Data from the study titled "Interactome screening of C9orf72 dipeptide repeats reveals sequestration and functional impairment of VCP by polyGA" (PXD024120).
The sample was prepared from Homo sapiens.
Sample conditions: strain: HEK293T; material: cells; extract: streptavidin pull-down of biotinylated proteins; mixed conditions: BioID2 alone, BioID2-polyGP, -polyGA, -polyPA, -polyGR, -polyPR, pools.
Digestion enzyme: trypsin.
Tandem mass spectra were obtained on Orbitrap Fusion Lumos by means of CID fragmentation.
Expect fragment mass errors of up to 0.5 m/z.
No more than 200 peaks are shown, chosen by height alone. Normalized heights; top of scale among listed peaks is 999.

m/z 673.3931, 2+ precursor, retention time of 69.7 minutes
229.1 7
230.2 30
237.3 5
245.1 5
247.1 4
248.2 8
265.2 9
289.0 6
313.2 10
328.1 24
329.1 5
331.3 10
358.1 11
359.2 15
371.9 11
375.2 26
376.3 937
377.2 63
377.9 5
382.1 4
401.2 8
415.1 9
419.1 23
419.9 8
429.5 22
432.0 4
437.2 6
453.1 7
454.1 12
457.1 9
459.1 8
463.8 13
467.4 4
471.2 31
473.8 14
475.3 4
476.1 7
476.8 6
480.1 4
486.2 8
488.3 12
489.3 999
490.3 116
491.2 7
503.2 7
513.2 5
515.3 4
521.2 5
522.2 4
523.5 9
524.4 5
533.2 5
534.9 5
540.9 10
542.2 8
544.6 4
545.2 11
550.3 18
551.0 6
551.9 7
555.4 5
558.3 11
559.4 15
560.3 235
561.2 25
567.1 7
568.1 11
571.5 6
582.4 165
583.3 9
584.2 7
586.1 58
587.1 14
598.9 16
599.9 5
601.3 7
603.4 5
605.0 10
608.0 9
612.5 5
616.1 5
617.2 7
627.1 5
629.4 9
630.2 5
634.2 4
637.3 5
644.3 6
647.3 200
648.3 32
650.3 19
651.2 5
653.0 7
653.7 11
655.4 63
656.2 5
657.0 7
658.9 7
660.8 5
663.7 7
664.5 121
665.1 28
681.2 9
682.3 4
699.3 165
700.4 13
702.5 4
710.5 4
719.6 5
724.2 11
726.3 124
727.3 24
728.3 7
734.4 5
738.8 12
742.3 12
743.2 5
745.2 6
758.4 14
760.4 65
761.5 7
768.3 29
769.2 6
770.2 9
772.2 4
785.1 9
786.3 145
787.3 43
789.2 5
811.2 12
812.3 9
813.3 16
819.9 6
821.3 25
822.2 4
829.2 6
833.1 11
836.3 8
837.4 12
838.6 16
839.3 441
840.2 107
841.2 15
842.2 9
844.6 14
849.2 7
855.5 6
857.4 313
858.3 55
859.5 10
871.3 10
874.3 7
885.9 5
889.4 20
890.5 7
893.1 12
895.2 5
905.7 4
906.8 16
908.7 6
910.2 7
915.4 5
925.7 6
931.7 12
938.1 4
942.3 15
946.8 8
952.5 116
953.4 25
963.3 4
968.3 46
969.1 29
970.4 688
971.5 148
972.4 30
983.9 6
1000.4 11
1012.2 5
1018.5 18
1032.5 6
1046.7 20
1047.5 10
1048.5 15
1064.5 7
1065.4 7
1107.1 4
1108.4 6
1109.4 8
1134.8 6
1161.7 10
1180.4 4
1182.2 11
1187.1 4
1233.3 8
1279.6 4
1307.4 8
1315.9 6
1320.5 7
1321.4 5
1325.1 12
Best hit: DIVEELSALK[+229.1629]
ID confidence: almost certain
Mods: a TMT 6/10/11-plex tag on K10
Theoretical neutral mass: 1344.7703 Da
Mass error: +1.0 ppm
Bond coverage: 6 of 9
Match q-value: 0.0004
Taxon: Homo sapiens
Observed mass: 1344.772 Da
Fragment assignments:
376.3: y1
489.3: y2
560.3: y3
647.3: y4
760.4: y5
328.1: b3
586.1: b5
699.3: b6
786.3: b7
857.4: b8
970.4: b9
471.2: y2-H2O
768.3: b7-H2O
839.3: b8-H2O
952.5: b9-H2O
664.5: prec-H2O^2+
377.2: y1 13C
490.3: y2 13C
561.2: y3 13C
587.1: b5 13C
648.3: y4 13C
700.4: b6 13C
761.5: y5 13C
769.2: b7-H2O 13C
787.3: b7 13C
840.2: b8-H2O 13C
858.3: b8 13C
953.4: b9-H2O 13C
971.5: b9 13C